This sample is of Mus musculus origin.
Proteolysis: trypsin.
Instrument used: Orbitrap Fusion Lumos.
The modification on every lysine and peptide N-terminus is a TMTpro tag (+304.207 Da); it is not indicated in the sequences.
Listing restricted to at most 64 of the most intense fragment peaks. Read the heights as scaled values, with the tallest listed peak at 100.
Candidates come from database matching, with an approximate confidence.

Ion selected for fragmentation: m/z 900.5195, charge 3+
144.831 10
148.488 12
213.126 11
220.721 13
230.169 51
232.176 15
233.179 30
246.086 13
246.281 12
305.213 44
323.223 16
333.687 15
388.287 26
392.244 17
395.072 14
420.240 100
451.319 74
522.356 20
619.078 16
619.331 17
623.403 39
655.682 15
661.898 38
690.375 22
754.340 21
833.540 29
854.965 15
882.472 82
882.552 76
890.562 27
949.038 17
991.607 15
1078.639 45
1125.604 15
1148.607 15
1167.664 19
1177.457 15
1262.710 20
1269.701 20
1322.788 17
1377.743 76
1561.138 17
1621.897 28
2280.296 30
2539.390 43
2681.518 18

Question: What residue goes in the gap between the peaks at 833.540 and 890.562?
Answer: The distance between the peaks is 57.022, which fits the residue mass of glycine (G), 57.021.

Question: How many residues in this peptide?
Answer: 19 residues.

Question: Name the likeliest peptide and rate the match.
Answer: N(+0.98)AAGAISKPSDSTGPITAK
Estimated confidence: 0.99

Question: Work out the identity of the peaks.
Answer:
y1: 451.319
y2: 522.356
y3: 623.403
y5: 833.540
y6: 890.562
y7: 991.607
y8: 1078.639
y11: 1377.743
y13^2: 949.038
y18: 2280.296
b1: 420.240
b4: 619.331
b5: 690.375
b8: 1322.788
b8^2: 661.898
b11: 1621.897
b12^2: 854.965
a1: 392.244
tag ion: 305.213

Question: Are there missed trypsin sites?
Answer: The peptide contains none.

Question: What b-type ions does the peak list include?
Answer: b1, b4, b5, b8, b11 and b12.

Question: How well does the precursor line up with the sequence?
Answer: Theory gives m/z 900.5180; the error is then +1.6 ppm.